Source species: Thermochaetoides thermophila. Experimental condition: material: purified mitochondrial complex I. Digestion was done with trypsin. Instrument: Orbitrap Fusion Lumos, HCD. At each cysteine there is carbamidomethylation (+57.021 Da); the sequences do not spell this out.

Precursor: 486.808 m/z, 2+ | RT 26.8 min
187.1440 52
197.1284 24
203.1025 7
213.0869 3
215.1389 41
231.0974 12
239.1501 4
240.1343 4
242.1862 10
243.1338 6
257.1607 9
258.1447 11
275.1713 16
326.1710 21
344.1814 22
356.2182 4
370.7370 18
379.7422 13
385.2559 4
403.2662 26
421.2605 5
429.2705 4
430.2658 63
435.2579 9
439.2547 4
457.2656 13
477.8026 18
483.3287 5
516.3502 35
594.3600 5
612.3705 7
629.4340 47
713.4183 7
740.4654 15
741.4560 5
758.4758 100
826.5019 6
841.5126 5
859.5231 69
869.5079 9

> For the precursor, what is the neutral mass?
971.601 Da, from (m/z − 1.00728) × 2.

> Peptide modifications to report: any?
No, nothing to report.

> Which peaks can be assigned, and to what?
275.1713 is y2+ +QK | 403.2662 is y3+ +K | 516.3502 is y4+ +L | 629.4340 is y5+ +L | 758.4758 is y6+ +E | 379.7422 is y6++ | 859.5231 is y7+ +T | 430.2658 is y7++ | 215.1389 is b2+ +LT | 344.1814 is b3+ +E | 457.2656 is b4+ +L | 826.5019 is b7+ +LKQ | 257.1607 is y2-H2O+ | 258.1447 is y2-NH3+ | 385.2559 is y3-H2O+ | 740.4654 is y6-H2O+ | 741.4560 is y6-NH3+ | 370.7370 is y6-H2O++ | 841.5126 is y7-H2O+ | 421.2605 is y7-H2O++ | 197.1284 is b2-H2O+ | 326.1710 is b3-H2O+ | 439.2547 is b4-H2O+ | 187.1440 is a2+ | 429.2705 is a4+ | 477.8026 is precursor-H2O++ | 203.1025 is int TE-CO | 213.0869 is int TE-H2O | 231.0974 is int TE | 242.1862 is int LK | 243.1338 is int EL | 356.2182 is int ELL | 483.3287 is int LLKQ

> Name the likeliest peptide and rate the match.
LTELLKQK (confidence 99%)

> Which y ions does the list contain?
y2, y3, y4, y5, y6 and y7.